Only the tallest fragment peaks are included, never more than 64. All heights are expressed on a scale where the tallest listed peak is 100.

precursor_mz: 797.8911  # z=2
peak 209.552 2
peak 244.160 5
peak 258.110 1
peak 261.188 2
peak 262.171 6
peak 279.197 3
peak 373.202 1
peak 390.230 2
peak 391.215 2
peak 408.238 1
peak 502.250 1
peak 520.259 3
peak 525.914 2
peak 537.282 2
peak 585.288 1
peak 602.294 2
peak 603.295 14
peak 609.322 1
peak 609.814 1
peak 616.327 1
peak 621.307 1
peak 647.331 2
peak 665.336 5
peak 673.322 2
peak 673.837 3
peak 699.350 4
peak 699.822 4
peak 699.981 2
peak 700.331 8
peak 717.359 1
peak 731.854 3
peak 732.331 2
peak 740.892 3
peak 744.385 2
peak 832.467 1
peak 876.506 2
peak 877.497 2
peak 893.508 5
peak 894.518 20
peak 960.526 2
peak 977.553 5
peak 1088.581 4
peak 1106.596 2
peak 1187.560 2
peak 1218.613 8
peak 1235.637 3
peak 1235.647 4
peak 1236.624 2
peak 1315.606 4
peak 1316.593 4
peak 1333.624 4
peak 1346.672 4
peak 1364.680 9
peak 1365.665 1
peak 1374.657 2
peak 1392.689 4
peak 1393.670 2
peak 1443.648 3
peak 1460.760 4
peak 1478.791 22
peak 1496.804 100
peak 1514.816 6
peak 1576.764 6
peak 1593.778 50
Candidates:
1. K(+4)EEET(ph)PK(+4)QEEQK(+4) 0.99
Chemical formula: C62H92[2H]12N17O29P; Intensity explained: 34%; Cleavages seen: 8 of 11; Order taken from the database: K1-E2, P6-K7, Q11-K12
Peak identities: 244.160 (b2-H2O), 261.188 (y2-H2O), 262.171 (b2), 279.197 (y2), 373.202 (b3-H2O), 390.230 (y3-H2O), 391.215 (b3), 408.238 (y3), 502.250 (b4-H2O), 520.259 (b4), 537.282 (y4), 603.295 (b5-H3PO4), 609.814 (b10-H3PO4²⁺), 616.327 (PK(+4)QEE internal), 647.331 (y5-H2O), 665.336 (y5), 673.837 (b11-H3PO4²⁺), 744.385 (PK(+4)QEEQ internal), 832.467 (b7-H3PO4), 876.506 (y7-H2O), 877.497 (y7-NH3), 894.518 (y7), 960.526 (b8-H3PO4), 977.553 (y8-H3PO4), 1106.596 (y9-H3PO4), 1187.560 (b9), 1218.613 (b10-H3PO4), 1235.637 (y10-H3PO4), 1315.606 (y10-H2O), 1316.593 (b10), 1333.624 (y10), 1346.672 (b11-H3PO4), 1364.680 (y11-H3PO4)

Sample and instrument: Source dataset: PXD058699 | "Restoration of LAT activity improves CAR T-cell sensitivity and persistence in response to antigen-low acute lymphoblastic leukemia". The sample was taken from Homo sapiens. Digestion was done with trypsin. What were the spectra measured on? Q Exactive HF-X. The peak lists were processed by MaxQuant, which moves fragments of known charge to their 1+ m/z.